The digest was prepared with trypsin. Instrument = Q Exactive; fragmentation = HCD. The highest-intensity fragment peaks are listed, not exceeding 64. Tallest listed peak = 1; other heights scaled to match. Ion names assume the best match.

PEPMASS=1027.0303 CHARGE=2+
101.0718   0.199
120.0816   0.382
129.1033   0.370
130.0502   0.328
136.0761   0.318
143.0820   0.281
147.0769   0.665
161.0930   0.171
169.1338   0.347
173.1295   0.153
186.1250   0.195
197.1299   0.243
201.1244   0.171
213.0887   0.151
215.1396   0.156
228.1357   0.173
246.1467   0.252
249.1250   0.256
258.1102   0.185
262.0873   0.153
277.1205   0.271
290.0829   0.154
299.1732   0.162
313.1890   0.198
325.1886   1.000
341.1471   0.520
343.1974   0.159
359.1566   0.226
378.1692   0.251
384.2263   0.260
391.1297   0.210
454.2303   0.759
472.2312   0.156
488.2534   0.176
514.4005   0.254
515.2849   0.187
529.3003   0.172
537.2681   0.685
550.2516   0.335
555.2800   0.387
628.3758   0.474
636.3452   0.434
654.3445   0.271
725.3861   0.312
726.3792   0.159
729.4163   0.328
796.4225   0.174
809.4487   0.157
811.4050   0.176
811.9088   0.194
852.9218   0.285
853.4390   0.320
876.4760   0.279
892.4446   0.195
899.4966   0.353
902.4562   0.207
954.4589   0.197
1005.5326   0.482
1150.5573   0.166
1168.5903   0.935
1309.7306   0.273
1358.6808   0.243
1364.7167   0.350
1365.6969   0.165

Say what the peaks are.
y2 +AA at 161.0930, b2 +LT at 215.1396, b5 +GKE at 529.3003, b6 +V at 628.3758, b7 +T at 729.4163, b8 +F at 876.4760, b9 +E at 1005.5326, b10 +Y at 1168.5903, b12 +PV at 1364.7167, b14²⁺ +QE at 811.4050, y2-H2O at 143.0820, y4-H2O at 313.1890, b2-H2O at 197.1299, b15-H2O²⁺ at 852.9218, b16-H2O²⁺ at 902.4562, int(PVQ) at 325.1886, int(QET-H2O) at 341.1471, int(TVAA) at 343.1974, int(QET) at 359.1566, int(TFE) at 378.1692, int(PVQE) at 454.2303, int(YPVQ) at 488.2534, int(PVQET) at 555.2800, int(PVQETV) at 654.3445, Imm-Q at 101.0718, Imm-F at 120.0816, Imm-Y at 136.0761, b14²⁺ 13C at 811.9088

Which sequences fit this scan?
LTGKEVTFEYPVQETVAAA (99%)

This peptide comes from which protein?
40S ribosomal protein S7 (AXG93_1175s1600, A0A176VMJ0), residues 702 to 720 (shared; other genes: 1).

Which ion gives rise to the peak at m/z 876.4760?
The peak at m/z 876.4760 is b8: the first 8 residues (LTGKEVTF), charge 1+.